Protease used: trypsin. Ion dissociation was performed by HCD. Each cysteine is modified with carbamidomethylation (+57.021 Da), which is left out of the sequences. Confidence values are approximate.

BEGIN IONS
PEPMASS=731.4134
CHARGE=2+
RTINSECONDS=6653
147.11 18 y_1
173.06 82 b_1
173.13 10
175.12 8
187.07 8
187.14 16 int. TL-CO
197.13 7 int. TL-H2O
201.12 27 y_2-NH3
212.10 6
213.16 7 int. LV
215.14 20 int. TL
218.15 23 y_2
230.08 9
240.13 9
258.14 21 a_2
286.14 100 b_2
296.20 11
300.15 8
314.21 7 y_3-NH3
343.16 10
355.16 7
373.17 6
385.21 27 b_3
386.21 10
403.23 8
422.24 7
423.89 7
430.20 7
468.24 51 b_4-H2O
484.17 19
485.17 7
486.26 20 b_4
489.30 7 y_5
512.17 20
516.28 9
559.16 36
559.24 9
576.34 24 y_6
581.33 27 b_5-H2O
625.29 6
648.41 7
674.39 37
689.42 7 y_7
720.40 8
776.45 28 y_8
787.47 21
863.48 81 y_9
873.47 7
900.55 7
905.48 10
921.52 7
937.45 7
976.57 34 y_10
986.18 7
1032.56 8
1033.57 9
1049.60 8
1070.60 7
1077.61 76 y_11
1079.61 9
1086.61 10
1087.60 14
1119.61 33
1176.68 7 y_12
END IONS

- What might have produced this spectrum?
  [+43.0058]-ELVTLSSLSSAIAK
Match confidence: 99%

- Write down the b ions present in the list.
  b1, b2, b3 and b4.

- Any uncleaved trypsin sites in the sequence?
  No missed cleavages.